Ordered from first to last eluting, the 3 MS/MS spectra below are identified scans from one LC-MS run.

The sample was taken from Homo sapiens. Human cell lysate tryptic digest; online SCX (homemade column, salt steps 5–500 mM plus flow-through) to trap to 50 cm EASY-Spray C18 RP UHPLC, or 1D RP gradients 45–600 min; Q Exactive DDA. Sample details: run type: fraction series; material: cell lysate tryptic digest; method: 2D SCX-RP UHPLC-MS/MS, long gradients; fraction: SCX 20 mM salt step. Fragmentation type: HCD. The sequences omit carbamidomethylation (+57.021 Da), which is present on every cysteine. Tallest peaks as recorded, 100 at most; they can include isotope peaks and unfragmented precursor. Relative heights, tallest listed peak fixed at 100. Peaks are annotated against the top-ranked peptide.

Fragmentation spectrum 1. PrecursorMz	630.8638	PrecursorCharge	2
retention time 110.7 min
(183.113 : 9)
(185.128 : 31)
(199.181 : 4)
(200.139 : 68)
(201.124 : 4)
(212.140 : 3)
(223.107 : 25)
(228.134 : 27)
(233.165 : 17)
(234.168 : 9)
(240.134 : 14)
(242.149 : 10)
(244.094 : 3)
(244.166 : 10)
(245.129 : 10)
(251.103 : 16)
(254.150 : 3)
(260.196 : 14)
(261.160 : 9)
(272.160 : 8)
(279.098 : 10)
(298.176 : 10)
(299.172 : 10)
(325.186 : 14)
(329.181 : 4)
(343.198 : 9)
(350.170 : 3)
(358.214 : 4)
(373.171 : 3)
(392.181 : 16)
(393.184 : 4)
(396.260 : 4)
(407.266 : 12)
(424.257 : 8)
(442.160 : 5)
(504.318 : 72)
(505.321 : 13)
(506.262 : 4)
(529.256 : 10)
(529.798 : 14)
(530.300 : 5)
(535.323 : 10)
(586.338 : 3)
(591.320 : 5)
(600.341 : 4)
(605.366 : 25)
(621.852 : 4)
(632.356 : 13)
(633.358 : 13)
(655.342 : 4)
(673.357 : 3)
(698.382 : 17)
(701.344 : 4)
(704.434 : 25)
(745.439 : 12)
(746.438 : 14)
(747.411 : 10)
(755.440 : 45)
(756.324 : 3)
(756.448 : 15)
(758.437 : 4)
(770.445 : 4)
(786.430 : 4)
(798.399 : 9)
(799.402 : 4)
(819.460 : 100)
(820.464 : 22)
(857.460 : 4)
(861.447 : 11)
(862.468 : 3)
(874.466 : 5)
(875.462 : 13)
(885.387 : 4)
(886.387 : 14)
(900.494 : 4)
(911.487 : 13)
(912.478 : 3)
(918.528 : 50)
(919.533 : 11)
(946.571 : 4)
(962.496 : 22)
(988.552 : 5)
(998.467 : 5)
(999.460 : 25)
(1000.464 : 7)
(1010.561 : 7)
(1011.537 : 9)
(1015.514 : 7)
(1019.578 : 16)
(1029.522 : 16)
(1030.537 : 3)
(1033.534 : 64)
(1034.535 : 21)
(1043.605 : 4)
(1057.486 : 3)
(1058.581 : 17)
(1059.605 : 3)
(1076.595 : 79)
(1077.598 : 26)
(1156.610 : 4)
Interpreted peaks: 260.196: y2, 407.266: y3, 504.318: y4, 605.366: y5, 704.434: y6, 819.460: y7, 918.528: y8, 1019.578: y9, 1076.595: y10, 185.128: b2, 242.149: b3, 343.198: b4, 1058.581: y10-H2O, 529.798: y10-H2O²⁺, 586.338: y11-H2O²⁺, 325.186: b4-H2O, 424.257: b5-H2O, 621.852: parent-H2O²⁺, 183.113: int(TV-H2O), 201.124: int(TV), 233.165: int(FI-CO), 245.129: int(PF), 254.150: int(LGT-H2O), 261.160: int(FI), 272.160: int(LGT), 298.176: int(VTP), 358.214: int(PFI), 373.171: int(GTVD), 505.321: y4 13C, 530.300: y10-H2O²⁺ 13C, 820.464: y7 13C, 919.533: y8 13C, 1077.598: y10 13C
Best match: ALGTVDVTPFIK - 0.99
Modifications: none | Bond coverage: 9 of 11 | Protein: Protein O-GlcNAcase (OGA, O60502) | Neutral mass: 1259.713 Da

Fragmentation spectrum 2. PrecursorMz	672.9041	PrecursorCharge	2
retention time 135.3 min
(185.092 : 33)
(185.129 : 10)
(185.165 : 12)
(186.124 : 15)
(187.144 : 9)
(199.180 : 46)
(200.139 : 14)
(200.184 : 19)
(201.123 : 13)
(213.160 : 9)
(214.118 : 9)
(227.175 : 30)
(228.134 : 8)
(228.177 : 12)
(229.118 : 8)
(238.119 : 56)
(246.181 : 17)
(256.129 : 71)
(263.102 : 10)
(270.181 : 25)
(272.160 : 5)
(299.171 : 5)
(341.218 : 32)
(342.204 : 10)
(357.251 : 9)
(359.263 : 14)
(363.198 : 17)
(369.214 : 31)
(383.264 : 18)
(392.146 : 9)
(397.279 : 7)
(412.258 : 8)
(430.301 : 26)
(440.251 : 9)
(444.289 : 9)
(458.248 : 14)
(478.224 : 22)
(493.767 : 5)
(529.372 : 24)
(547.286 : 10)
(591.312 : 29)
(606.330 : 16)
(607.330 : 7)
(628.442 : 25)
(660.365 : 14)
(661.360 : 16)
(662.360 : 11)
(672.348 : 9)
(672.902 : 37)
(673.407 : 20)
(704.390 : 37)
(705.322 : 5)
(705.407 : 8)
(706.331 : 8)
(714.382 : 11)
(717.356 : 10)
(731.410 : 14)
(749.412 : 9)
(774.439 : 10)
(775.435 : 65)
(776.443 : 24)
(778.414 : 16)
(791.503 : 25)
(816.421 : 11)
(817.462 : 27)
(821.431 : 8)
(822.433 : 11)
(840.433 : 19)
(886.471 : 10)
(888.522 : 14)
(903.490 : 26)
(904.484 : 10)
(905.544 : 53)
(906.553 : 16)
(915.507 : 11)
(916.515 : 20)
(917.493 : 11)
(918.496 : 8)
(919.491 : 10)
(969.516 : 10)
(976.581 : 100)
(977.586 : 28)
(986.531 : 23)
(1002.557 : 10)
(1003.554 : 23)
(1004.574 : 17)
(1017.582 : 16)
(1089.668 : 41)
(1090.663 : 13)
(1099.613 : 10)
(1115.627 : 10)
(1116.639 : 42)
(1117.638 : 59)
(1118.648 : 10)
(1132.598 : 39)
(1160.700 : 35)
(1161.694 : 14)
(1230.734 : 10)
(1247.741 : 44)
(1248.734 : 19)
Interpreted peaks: 246.181: y2, 359.263: y3, 430.301: y4, 529.372: y5, 628.442: y6, 791.503: y7, 905.544: y8, 976.581: y9, 1089.668: y10, 1160.700: y11, 1247.741: y12, 185.092: b2, 256.129: b3, 369.214: b4, 440.251: b5, 717.356: b7, 816.421: b8, 986.531: b10, 1099.613: b11, 888.522: y8-NH3, 238.119: b3-H2O, 228.134: a3, 341.218: a4, 412.258: a5, 672.902: parent²⁺, 185.129: int(AL), 185.165: int(LV-CO), 213.160: int(LV), 270.181: int(VVA), 272.160: int(SAL), 299.171: int(LAN), 383.264: int(VVAL), 673.407: parent²⁺ 13C, 906.553: y8 13C, 977.586: y9 13C, 1090.663: y10 13C, 1161.694: y11 13C, 1248.734: y12 13C
Best match: PSALANYVVALVK - 0.99
Modifications: none | Bond coverage: 11 of 12 | Protein: RNA-binding protein 27 (RBM27, Q9P2N5) | Neutral mass: 1343.794 Da

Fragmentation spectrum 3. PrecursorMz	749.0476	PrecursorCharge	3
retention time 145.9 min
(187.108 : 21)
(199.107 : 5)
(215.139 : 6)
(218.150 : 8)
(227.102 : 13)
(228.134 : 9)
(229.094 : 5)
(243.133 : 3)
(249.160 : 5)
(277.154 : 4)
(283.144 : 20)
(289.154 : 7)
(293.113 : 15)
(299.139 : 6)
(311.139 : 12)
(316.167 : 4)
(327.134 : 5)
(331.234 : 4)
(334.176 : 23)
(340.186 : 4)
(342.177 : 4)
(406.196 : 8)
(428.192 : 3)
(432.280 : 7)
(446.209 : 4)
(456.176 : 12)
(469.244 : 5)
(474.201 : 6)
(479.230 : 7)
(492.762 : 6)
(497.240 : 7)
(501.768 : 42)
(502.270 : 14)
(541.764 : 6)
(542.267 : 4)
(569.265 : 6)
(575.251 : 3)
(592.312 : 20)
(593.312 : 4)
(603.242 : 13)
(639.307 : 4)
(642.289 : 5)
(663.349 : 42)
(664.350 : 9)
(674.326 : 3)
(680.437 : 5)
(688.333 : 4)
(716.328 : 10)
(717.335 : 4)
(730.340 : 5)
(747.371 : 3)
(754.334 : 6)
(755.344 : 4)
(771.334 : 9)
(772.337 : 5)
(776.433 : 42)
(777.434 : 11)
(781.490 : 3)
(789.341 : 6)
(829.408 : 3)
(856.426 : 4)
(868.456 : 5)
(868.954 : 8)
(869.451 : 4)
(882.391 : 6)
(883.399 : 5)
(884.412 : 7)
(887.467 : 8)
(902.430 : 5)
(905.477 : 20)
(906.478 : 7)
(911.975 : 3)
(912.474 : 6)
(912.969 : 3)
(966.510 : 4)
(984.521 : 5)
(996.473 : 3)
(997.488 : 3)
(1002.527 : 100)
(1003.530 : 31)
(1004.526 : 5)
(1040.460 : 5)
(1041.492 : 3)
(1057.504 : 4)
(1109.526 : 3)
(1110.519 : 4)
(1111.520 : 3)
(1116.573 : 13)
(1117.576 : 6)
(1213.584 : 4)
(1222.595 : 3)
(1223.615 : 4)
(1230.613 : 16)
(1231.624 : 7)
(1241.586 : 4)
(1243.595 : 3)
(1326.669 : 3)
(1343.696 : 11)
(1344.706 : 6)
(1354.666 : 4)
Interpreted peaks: 218.150: y2, 331.234: y3, 432.280: y4, 592.312: y5, 663.349: y6, 776.433: y7, 905.477: y8, 1002.527: y9, 501.768: y9²⁺, 1116.573: y10, 1230.613: y11, 1343.696: y12, 187.108: b2, 334.176: b3, 497.240: b4, 789.341: b6, 902.430: b7, 1243.595: b10, 887.467: y8-H2O, 984.521: y9-H2O, 492.762: y9-H2O²⁺, 1213.584: y11-NH3, 1326.669: y12-NH3, 316.167: b3-H2O, 479.230: b4-H2O, 642.289: b5-H2O, 771.334: b6-H2O, 884.412: b7-H2O, 469.244: a4, 199.107: int(PE-CO), 215.139: int(TL), 227.102: int(PE), 228.134: int(LN), 229.094: int(NN), 243.133: int(EI), 283.144: int(FY-CO), 293.113: int(YE), 299.139: int(YY-CO), 311.139: int(FY), 327.134: int(YY), 340.186: int(PEL), 342.177: int(LNN), 406.196: int(YEI), 446.209: int(LACT), 456.176: int(YYE), 474.201: int(FYY), 569.265: int(YYEI), 603.242: int(FYYE), 502.270: y9²⁺ 13C, 593.312: y5 13C, 664.350: y6 13C, 772.337: b6-H2O 13C, 777.434: y7 13C, 906.478: y8 13C, 1003.530: y9 13C, 1004.526: y9 13C2, 1117.576: y10 13C, 1231.624: y11 13C, 1344.706: y12 13C
Best match: SVFYYEILNNPELACTLAK - 0.99
Modifications: only the fixed ones | Bond coverage: 15 of 18 | Protein: 14-3-3 protein theta (YWHAQ, P27348) | Neutral mass: 2244.121 Da